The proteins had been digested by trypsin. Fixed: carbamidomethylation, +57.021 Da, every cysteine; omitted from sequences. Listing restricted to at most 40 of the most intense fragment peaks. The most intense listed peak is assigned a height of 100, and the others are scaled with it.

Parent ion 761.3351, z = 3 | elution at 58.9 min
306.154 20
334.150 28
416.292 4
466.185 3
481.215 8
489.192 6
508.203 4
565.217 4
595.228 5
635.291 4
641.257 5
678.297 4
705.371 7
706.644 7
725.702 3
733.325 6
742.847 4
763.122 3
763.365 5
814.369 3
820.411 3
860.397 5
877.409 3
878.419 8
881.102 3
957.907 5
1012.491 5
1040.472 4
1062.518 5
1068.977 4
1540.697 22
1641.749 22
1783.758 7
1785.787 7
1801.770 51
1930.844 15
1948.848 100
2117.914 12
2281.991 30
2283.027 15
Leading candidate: FWFCTGSQDLYGDECLRK
Reliability: very strong
Mods: only the fixed ones
Elemental formula: C101H144N26O31S2
Mass error: -4.3 ppm
Matched intensity: 78%
Backbone bonds with an ion: 9 of 17
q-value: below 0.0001
Order not fixed by the main ion series: F1-W2, G6-L10, E14-C15, L16-K18
Peak identities: y3 416.292; y5 705.371; y6 820.411; y7 877.409; y8 1040.472; y13 1540.697; y14 1641.749; y15 1801.770; y16 1948.848; b2 334.150; b3 481.215; b4 641.257; y7-NH3 860.397; y12-H2O(2+) 733.325; y15-H2O 1783.758; y16-H2O 1930.844; b17-H2O 2117.914; a2 306.154; precursor 2281.991; int(WFCT) 595.228